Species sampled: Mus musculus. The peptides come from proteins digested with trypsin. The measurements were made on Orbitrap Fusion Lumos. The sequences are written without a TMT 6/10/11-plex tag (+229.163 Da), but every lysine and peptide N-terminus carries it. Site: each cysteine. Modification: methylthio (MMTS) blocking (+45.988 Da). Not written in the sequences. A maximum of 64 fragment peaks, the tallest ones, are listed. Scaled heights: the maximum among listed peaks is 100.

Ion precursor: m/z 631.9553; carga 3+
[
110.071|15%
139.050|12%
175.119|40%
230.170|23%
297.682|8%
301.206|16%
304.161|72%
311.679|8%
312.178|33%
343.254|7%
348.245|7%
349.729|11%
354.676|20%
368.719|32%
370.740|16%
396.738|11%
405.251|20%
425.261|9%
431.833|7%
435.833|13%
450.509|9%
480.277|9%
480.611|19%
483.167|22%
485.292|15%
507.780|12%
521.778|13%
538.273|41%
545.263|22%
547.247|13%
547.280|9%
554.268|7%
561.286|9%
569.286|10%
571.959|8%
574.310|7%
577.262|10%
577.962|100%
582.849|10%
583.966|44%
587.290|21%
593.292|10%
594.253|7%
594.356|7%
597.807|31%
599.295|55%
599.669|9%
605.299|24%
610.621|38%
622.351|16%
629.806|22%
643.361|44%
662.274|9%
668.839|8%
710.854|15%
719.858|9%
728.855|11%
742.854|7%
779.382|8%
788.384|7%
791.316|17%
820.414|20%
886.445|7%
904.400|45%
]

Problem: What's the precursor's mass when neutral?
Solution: (m/z − 1.00728) × 3 = 1892.844 Da.

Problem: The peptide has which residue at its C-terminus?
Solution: Arginine, symbol R.

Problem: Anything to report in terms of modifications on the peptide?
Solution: Reportable modification: yes; oxidation on M9 and phosphorylation on S10.

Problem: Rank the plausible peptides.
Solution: LQGDGGERM(+15.99)S(+79.97)PEHR
Posterior probability: 0.99

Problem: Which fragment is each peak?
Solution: 110.071 is immonium H, 175.119 is y1+, 230.170 is cleaved tag, 312.178 is y2+, 343.254 is b1+, 521.778 is b8++, 538.273 is y4+, 577.262 is y10-H3PO4++, 599.295 is prec-H3PO4+++, 610.621 is prec-CH4SO+++, 629.806 is b10-H3PO4++, 643.361 is b4+, 742.854 is b12-H3PO4++, 886.445 is b7+